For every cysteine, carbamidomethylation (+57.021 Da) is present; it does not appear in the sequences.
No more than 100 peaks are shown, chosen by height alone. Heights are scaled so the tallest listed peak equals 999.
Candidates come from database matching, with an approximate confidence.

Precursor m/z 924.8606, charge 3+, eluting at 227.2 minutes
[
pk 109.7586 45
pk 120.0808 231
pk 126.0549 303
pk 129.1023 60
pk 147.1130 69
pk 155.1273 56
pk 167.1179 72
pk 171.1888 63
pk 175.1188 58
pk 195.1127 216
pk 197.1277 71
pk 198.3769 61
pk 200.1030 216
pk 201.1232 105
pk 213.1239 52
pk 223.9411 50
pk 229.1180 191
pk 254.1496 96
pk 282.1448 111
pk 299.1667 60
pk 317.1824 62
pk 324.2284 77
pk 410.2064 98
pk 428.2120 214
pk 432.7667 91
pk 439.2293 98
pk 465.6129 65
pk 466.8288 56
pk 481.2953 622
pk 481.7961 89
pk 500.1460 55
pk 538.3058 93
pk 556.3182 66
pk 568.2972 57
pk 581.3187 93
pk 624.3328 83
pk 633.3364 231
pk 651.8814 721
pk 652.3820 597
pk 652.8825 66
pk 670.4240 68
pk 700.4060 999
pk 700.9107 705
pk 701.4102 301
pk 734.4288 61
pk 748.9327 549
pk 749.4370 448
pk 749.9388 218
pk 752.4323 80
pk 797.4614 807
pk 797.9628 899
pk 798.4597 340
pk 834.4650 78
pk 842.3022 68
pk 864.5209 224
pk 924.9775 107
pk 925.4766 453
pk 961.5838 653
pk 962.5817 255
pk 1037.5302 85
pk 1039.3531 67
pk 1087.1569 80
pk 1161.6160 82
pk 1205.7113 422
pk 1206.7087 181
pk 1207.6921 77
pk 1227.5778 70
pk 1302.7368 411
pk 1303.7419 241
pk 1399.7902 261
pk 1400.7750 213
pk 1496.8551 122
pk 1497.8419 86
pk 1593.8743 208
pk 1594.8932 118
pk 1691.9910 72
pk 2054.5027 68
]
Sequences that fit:
#1 EVAQPVPLLMTPPPPPFPPPPLLATR 99%
PTMs: none | Chemical formula: C133H210N30O32S | Species: Homo sapiens | Observed mass: 2771.560 Da | Order not shown by the fragments: E1-V2, A3-Q4, P5-V6, P7-L8, L9-T11, P16-F17, P21-T25
Ions assigned: [(120.0808, "imm F"), (167.1179, "int. PP-CO"), (175.1188, "y1"), (195.1127, "int. PP"), (197.1277, "int. PV"), (200.1030, "int. AQ"), (201.1232, "a2"), (229.1180, "b2"), (282.1448, "b3-H2O"), (324.2284, "int. PLL"), (410.2064, "b4-H2O"), (428.2120, "b4"), (432.7667, "y8(2+)"), (439.2293, "int. PPPF"), (481.2953, "y9(2+)"), (481.7961, "y9(2+) M+1"), (556.3182, "int. PLLMT"), (624.3328, "b6"), (633.3364, "int. PPPPPF"), (651.8814, "y12(2+)"), (652.3820, "y12(2+) M+1"), (652.8825, "y12(2+) M+2"), (670.4240, "y6"), (700.4060, "y13(2+)"), (700.9107, "y13(2+) M+1"), (701.4102, "y13(2+) M+2"), (748.9327, "y14(2+)"), (749.4370, "y14(2+) M+1"), (749.9388, "y14(2+) M+2"), (797.4614, "y15(2+)"), (797.9628, "y15(2+) M+1"), (798.4597, "y15(2+) M+2"), (834.4650, "b8"), (864.5209, "y8"), (961.5838, "y9"), (962.5817, "y9 M+1"), (1161.6160, "b11-H2O"), (1205.7113, "y11"), (1206.7087, "y11 M+1"), (1302.7368, "y12"), (1303.7419, "y12 M+1"), (1399.7902, "y13"), (1496.8551, "y14")]

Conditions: Species of origin: Homo sapiens. Recorded for this sample: material: formalin-fixed paraffin-embedded tumor tissue; clinical group: diffuse large B-cell lymphoma; mixed: patient tumor and super-SILAC cell line standard; extract: tryptic peptides, strong anion exchange fractionation. The protein sample was treated with trypsin for digestion. Fragmentation was done with HCD.